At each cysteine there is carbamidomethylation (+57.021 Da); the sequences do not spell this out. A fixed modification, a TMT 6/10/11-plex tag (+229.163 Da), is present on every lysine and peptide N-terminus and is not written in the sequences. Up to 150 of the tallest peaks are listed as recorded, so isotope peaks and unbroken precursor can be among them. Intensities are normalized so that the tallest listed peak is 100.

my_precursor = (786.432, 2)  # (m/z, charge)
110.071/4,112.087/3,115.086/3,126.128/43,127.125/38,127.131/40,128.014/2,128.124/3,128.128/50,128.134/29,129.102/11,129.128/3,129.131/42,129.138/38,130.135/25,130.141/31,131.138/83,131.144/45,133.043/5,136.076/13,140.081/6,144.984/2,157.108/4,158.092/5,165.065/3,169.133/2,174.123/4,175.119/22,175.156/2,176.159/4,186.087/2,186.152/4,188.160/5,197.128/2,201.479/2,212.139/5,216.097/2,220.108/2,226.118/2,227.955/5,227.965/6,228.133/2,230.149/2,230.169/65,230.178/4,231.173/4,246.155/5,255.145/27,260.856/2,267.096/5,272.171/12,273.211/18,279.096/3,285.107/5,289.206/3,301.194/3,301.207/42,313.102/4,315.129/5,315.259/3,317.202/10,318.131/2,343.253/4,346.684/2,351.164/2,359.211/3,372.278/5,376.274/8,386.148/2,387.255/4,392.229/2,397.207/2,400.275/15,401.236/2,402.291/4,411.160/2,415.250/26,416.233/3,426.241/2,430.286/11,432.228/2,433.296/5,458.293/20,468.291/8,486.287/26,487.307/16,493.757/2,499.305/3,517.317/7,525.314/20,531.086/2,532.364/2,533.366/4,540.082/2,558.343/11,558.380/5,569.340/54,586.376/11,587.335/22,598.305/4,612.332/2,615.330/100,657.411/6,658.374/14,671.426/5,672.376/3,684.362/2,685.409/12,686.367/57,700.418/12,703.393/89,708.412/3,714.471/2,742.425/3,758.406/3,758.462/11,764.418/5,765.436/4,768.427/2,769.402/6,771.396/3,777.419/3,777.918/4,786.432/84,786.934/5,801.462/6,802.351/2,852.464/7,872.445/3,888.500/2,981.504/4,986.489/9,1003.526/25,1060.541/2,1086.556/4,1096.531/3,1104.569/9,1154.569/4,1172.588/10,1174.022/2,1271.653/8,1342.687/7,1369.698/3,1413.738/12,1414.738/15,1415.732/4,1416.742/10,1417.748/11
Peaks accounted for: 175.12 = y1, 272.17 = y2, 468.29 = y4, 569.34 = y5, 684.36 = y6, 771.40 = y7, 872.45 = y8, 986.49 = y9, 1172.59 = y11, 1271.65 = y12, 301.21 = b1, 400.28 = b2, 487.31 = b3, 586.38 = b4, 700.42 = b5, 801.46 = b6, 888.50 = b7, 1003.53 = b8, 1104.57 = b9, 157.11 = y1-H2O, 158.09 = y1-NH3, 255.15 = y2-NH3, 1154.57 = y11-H2O, 1086.56 = b9-H2O, 273.21 = a1, 372.28 = a2, 558.38 = a4, 777.92 = precursor-NH3++, 786.43 = precursor++, 112.09 = imm R-NH3, 230.17 = whole tag, 126.13 = reporter, 127.13 = reporter, 127.13 = reporter, 128.12 = reporter, 128.13 = reporter, 128.13 = reporter, 129.13 = reporter, 129.13 = reporter, 129.14 = reporter, 130.14 = reporter, 130.14 = reporter, 131.14 = reporter, 131.14 = reporter, 231.17 = whole tag 13C, 786.93 = precursor++ 13C
Candidate peptides:
1) AVSVNTSDTPVPR	99%
Mods: only the fixed ones
Formula: C64[13C]4H115N18[15N]O23
Matched intensity: 55%
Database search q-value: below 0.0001
Precursor neutral mass: 1570.849 Da
Order taken from the database: P10-V11

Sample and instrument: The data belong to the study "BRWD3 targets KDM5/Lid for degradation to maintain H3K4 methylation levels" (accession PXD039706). Derived from Drosophila melanogaster. Conditions of this sample: material: embryos; time: 18-24 h after egg laying; extract: anti-HA immunoprecipitation; mixed conditions: BRWD3-HA IP and Oregon-R control IP, 3 replicates each. Digestion of the proteins employed trypsin. These are HCD spectra acquired on Orbitrap Fusion.